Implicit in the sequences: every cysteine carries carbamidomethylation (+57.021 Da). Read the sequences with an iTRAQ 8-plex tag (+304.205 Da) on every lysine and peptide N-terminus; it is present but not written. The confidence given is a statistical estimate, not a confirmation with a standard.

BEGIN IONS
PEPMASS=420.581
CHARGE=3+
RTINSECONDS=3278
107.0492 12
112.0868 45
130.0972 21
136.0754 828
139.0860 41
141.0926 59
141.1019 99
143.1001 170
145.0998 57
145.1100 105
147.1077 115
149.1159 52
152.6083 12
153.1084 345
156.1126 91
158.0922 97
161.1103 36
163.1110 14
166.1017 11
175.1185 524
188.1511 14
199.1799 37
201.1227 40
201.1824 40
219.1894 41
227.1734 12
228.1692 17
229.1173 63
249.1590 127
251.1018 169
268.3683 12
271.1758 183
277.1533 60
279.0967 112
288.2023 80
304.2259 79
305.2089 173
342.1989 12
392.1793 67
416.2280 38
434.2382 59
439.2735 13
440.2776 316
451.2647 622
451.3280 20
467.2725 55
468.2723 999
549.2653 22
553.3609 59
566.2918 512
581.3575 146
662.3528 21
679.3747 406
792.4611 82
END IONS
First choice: YILDYLR
ID confidence: 0.99
Mods: only the fixed ones; Calculated monoisotopic mass: 1258.7228 Da; Explained intensity: 79%; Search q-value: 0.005; Measured neutral mass: 1258.721 Da
Explained peaks:
112.0868	imm(R-NH3)
136.0754	imm(Y)
158.0922	y(1)-NH3
175.1185	y(1)
199.1799	internal IL-CO
201.1227	internal LD-CO
227.1734	internal IL
229.1173	internal LD
249.1590	internal YL-CO
251.1018	internal DY-CO
271.1758	y(2)-NH3
277.1533	internal YL
279.0967	internal DY
288.2023	y(2)
305.2089	cleaved tag
342.1989	internal ILD
392.1793	internal LDY
434.2382	y(3)-NH3
440.2776	a(1)
451.2647	y(3)
468.2723	b(1)
549.2653	y(4)-NH3
553.3609	a(2)
566.2918	y(4)
581.3575	b(2)
662.3528	y(5)-NH3
679.3747	y(5)
792.4611	y(6)

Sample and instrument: The protease used was trypsin. Acquisition was done on Q Exactive.